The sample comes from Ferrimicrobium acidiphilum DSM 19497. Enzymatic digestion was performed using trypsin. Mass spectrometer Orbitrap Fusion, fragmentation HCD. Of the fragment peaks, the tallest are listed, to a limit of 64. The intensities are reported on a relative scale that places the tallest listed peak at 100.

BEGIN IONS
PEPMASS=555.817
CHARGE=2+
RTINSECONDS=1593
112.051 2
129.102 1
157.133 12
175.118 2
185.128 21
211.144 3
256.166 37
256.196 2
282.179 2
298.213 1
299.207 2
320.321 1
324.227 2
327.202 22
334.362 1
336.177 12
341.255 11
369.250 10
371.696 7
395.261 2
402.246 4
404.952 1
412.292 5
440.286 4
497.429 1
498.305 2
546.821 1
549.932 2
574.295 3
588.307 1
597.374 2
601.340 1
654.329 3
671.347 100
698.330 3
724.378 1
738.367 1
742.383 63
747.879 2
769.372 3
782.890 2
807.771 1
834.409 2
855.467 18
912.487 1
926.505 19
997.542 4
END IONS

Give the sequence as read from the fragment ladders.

Converting the precursor at m/z 555.817 (2+) to neutral mass gives 1109.619 Da.

y series, C-terminal end first, starting from the mass of water plus a proton (19.018):
y1 175.118: +156.100 = R
y3 402.246: +227.128 = a gap, perhaps A + R, or L/I + N, or Q + V
y5 574.295: +172.049 = a gap, perhaps D + G
y6 671.347: +97.052 = P
y7 742.383: +71.036 = A
y8 855.467: +113.084 = L/I
y9 926.505: +71.038 = A
y10 997.542: +71.037 = A
The whole peptide (MH+) lies 113.08 above the last y ion, matching L/I

b ladder, starting at 1.007 for a proton, read from the N-terminus:
b2 185.128: +184.121 = a gap, perhaps A + L/I
b3 256.166: +71.038 = A
b4 369.250: +113.084 = L/I
b5 440.286: +71.036 = A

So far the sequence reads LAALAP[172.049 Da][227.128 Da]R, with masses in place of the unread parts. L is written for L/I.

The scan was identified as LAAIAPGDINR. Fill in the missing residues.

GD weighs 172.048, for the gap of 172.049.
IN weighs 227.127, for the gap of 227.128.
The whole peptide comes to 1109.619 Da, against 1109.619 measured.

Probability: 99%
What each peak is:
157.133: a2+
175.118: y1+
185.128: b2+
256.166: b3+
282.179: IAP internal
327.202: AAIA internal
336.177: y6++
341.255: a4+
369.250: b4+
371.696: y7++
402.246: y3+
412.292: a5+
440.286: b5+
574.295: y5+
671.347: y6+
724.378: y7-H2O+
742.383: y7+
855.467: y8+
926.505: y9+
997.542: y10+